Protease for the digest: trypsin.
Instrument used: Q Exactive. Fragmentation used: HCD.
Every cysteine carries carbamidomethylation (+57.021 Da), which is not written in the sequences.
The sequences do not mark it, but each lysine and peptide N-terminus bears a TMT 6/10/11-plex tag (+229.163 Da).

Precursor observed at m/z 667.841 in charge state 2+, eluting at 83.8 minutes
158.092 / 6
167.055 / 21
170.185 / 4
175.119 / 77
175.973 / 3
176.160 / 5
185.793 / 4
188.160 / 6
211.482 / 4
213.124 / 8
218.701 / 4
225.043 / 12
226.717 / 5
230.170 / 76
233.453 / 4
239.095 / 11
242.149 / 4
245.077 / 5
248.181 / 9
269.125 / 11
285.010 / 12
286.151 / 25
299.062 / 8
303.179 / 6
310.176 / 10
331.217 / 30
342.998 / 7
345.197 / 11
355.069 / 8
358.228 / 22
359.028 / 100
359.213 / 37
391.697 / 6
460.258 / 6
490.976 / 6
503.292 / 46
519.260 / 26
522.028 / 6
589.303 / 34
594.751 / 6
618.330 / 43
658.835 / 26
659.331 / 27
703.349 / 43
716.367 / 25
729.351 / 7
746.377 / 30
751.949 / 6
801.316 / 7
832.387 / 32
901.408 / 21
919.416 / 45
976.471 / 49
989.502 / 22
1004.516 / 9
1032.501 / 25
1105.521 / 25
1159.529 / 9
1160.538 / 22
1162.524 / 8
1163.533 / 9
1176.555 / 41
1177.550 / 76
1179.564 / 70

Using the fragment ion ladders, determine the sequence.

Precursor m/z 667.841, charge 2+, neutral mass 1333.667 Da.

y series, reading in from the C-terminus, initial value water plus a proton (19.018):
y1 175.119: +156.101 = R
y2 303.179: +128.060 = Q
y4 503.292: +200.113 = a gap (could be L/I + S, or T + V, in either order)
y6 746.377: +243.085 = a gap (could be D + Q, or E + N, or G + W, in either order)
y8 976.471: +230.094 = a gap (could be E + T, or M + V, in either order)
From the final y ion to the whole peptide (MH+): 358.20 = E with the terminal +229.16

b ions, from the N-terminus, starting at a proton (1.007):
b1 359.213: +358.206 = E with the terminal +229.16
b2 460.258: +101.045 = T
b3 589.303: +129.045 = E
b4 703.349: +114.046 = N
b5 832.387: +129.038 = E
b6 919.416: +87.029 = S
b7 1032.501: +113.085 = L/I
Interval from the last b ion to the full peptide (MH+ less H2O): 284.16 = a gap (could be Q + R, in either order)

The matching sequence is ETENESLQR, which has a calculated mass of 1333.668 Da. Telling L from I takes more than these masses.

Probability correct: 0.99
Peak identities: 158.09 [y1-NH3], 175.12 [y1], 230.17 [whole tag], 242.15 [internal-LQ], 286.15 [y2-NH3], 303.18 [y2], 331.22 [a1], 359.21 [b1], 460.26 [b2], 503.29 [y4], 589.30 [b3], 658.84 [precursor-H2O++], 659.33 [precursor-NH3++], 703.35 [b4], 729.35 [y6-NH3], 746.38 [y6], 832.39 [b5], 901.41 [b6-H2O], 919.42 [b6], 976.47 [y8], 1032.50 [b7]